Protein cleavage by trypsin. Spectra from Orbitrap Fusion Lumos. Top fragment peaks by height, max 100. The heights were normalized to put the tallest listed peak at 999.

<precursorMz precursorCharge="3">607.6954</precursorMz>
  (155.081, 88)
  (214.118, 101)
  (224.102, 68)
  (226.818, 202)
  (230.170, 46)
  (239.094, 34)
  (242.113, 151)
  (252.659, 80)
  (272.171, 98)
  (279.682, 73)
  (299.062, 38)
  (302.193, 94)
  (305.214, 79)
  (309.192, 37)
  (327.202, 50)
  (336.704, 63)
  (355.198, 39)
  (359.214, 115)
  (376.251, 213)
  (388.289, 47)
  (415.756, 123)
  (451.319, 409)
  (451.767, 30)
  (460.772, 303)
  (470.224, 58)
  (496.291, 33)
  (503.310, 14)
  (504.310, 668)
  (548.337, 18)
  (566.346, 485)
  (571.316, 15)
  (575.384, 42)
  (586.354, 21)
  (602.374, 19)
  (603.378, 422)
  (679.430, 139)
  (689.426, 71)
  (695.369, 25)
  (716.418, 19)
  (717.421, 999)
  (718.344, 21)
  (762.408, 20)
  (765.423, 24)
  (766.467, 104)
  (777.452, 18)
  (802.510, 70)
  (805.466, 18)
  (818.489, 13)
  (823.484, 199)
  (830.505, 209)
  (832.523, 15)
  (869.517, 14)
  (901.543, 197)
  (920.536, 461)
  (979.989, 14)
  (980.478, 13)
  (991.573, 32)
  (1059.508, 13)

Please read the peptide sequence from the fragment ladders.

Charge 3+ and m/z 607.6954 put the neutral mass of the precursor at 1820.064 Da.

Beginning at water plus a proton (19.018), read the y ions from the C-terminus:
y1 451.319: +432.301 = K(+304.21)
y2 566.346: +115.027 = D
y3 679.430: +113.084 = L/I
y4 766.467: +87.037 = S
y5 823.484: +57.017 = G
y6 920.536: +97.052 = P
y7 991.573: +71.037 = A
From the last y ion up to MH+: 829.50 = a gap (residues unknown)

Reading the b ions from the N-terminus, with a proton (1.007) as the start:
b1 376.251: +375.244 = A with the terminal +304.21
b2 504.310: +128.059 = Q
b3 603.378: +99.068 = V
b4 717.421: +114.043 = N
b5 830.505: +113.084 = L/I
b6 901.543: +71.038 = A

The spectrum matches (+304.21)-AQVNIAPGSLDK(+304.21), whose calculated mass is 1820.065 Da. These steps cannot tell L from I.

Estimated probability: 99%
Ion assignments: internal PG = 155.08; internal VN = 214.12; internal PGS-H2O = 224.10; internal PGS = 242.11; tag ion = 305.21; internal VNI = 327.20; internal PGSL = 355.20; b1 = 376.25; y1 = 451.32; y6-H2O++ = 451.77; y6++ = 460.77; internal PGSLD = 470.22; y7++ = 496.29; b2 = 504.31; y2-H2O = 548.34; y2 = 566.35; a3 = 575.38; b3-NH3 = 586.35; b3 = 603.38; y3 = 679.43; a4 = 689.43; b4 = 717.42; y4 = 766.47; a5 = 802.51; y5-H2O = 805.47; y5 = 823.48; b5 = 830.51; b6 = 901.54; y6 = 920.54; y7 = 991.57